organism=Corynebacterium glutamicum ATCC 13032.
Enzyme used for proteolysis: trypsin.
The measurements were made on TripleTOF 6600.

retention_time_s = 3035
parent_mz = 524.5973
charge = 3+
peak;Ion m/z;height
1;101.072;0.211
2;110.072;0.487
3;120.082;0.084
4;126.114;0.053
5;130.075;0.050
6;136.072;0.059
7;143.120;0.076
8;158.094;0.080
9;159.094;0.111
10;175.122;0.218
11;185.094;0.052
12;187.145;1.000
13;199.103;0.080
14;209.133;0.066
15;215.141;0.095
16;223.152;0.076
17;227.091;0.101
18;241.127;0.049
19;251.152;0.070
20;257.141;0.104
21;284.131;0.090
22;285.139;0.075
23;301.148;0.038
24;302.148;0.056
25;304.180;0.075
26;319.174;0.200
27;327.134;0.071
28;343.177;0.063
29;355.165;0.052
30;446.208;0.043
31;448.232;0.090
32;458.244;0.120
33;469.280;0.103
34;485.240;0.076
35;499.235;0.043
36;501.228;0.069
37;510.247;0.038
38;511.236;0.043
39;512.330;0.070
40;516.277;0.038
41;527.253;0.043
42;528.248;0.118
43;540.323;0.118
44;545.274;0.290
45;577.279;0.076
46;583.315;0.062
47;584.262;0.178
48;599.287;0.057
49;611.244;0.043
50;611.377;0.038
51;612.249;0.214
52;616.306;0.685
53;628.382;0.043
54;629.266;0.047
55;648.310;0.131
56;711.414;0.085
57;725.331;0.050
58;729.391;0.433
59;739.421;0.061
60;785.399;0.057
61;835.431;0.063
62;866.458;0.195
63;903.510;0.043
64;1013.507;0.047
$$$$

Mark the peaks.
175.12 (y1 +R); 319.17 (y3 +GS); 545.27 (y5 +PE); 616.31 (y6 +A); 729.39 (y7 +I); 866.46 (y8 +H); 1013.51 (y9 +F); 215.14 (b2 +TL); 158.09 (y1-NH3); 302.15 (y3-NH3); 527.25 (y5-H2O); 528.25 (y5-NH3); 599.29 (y6-NH3); 187.15 (a2); 251.15 (internal HI); 257.14 (internal FH-CO); 285.14 (internal FH); 355.17 (internal APEG); 101.07 (immonium Q); 110.07 (immonium H); 120.08 (immonium F)

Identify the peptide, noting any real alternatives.
TLQDTFHIAPEGSR
Posterior probability: 99%

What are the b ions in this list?
b2.

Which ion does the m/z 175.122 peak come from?
m/z 175.122 = y1; the last residue (R), charge 1+.